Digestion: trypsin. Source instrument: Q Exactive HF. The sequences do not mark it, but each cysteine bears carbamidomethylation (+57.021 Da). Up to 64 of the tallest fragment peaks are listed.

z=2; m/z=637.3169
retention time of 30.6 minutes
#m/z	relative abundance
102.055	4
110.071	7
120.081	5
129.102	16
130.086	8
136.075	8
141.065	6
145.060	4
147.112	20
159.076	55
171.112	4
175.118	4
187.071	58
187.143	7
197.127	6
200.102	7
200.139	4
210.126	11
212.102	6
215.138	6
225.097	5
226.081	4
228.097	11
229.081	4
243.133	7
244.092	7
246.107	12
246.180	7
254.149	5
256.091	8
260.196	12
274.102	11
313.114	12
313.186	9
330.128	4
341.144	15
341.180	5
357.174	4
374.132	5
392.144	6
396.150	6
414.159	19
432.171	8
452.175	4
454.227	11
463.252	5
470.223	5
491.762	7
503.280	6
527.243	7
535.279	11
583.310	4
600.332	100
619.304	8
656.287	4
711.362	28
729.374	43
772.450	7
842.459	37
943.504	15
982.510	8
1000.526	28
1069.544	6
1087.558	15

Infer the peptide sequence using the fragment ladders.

The precursor at m/z 637.3169 with charge 2+ has a neutral mass of 1272.619 Da.

Stepping through the y ions from the C-terminus, beginning from water plus a proton (19.018):
y1 147.112: +128.094 = K
y2 260.196: +113.084 = L/I
y4 503.280: +243.084 = a gap that may be D + Q, or E + N, or G + W (this step gives no order)
y5 600.332: +97.052 = P
y6 729.374: +129.042 = E
y7 842.459: +113.085 = L/I
y8 943.504: +101.045 = T
y9 1000.526: +57.022 = G
y10 1087.558: +87.032 = S
The last y ion falls 186.07 short of MH+, which corresponds to a gap that may be W, or A + D, or E + G (this step gives no order)

Starting from a proton (1.007), the b series reads from the N-terminus:
b? 187.071: +186.064 = a gap that may be W, or A + D, or E + G (this step gives no order)
b? 274.102: +87.031 = S
b? 432.171: +158.069 = a gap that may be A + S, or G + T (this step gives no order)

Putting the steps together: [186.064 Da]SGTLEP[243.084 Da]LK. This is not a full sequence. L is written for L/I.

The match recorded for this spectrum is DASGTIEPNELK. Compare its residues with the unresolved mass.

The gap of 186.064 is DA, calculated 186.064.
The gap of 243.084 is NE, calculated 243.086.
Total: 1272.620 Da calculated, 1272.619 Da from the precursor.

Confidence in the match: 99%
Matched peaks:
y1	147.112
y2	260.196
y4	503.280
y5	600.332
y6	729.374
y7	842.459
y8	943.504
y9	1000.526
y10	1087.558
b2	187.071
b3	274.102
b5	432.171
y1-H2O	129.102
y1-NH3	130.086
y5-NH3	583.310
y6-H2O	711.362
y8-H2O^2	463.252
y9-H2O	982.510
y9-H2O^2	491.762
y10-H2O	1069.544
y10-H2O^2	535.279
b3-H2O	256.091
b4-H2O	313.114
b5-H2O	414.159
b6-H2O	527.243
b7-H2O	656.287
a2	159.076
a3	246.107
internal-SG	145.060
internal-TI-CO	187.143
internal-TI-H2O	197.127
internal-PN	212.102
internal-TI	215.138
internal-NE-H2O	226.081
internal-IE	243.133
internal-NE	244.092
internal-EPN	341.144
internal-NEL	357.174
internal-IEPN	454.227
immonium E	102.055